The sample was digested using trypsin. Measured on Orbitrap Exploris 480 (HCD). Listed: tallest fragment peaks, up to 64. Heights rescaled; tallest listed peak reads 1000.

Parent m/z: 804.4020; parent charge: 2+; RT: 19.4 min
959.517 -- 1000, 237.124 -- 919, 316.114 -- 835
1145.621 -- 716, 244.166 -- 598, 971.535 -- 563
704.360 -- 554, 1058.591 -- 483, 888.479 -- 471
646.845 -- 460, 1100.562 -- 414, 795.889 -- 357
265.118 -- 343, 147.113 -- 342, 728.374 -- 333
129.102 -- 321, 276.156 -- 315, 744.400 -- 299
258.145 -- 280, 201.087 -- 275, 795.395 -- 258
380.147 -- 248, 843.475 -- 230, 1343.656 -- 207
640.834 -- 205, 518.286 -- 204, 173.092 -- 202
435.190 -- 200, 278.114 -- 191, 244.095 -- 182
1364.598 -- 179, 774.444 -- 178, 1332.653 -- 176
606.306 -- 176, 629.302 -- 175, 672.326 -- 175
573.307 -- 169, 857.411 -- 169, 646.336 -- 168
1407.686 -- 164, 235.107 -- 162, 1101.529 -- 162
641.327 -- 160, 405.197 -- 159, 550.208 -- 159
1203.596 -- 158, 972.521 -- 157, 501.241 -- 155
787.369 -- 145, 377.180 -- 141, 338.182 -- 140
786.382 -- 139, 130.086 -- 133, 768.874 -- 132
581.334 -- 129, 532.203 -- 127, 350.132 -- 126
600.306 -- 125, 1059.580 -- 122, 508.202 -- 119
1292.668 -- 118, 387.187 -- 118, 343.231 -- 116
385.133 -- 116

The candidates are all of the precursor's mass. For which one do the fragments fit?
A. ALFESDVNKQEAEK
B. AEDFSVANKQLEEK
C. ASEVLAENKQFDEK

B

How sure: near certain
Peak assignments:
  147.113 y1+
  276.156 y2+
  405.197 y3+
  518.286 y4+
  646.336 y5+
  774.444 y6+
  888.479 y7+
  959.517 y8+
  1058.591 y9+
  1145.621 y10+
  573.307 y10++
  1292.668 y11+
  646.845 y11++
  1407.686 y12+
  704.360 y12++
  768.874 y13++
  201.087 b2+
  316.114 b3+
  550.208 b5+
  1203.596 b11+
  1332.653 b12+
  129.102 y1-H2O+
  130.086 y1-NH3+
  258.145 y2-H2O+
  387.187 y3-H2O+
  629.302 y5-NH3+
  532.203 b5-H2O+
  173.092 a2+
  795.395 prec-H2O++
  795.889 prec-NH3++
  235.107 internal FS
Probable co-eluting peptide: TYDQEGAVYTHVPK, charge 2, m/z 804.39; its peaks: y2+ 244.166, b2+ 265.118, b3+ 380.147, b4+ 508.202, y6+ 744.400, y7+ 843.475, y9+ 971.535, y12+ 1343.656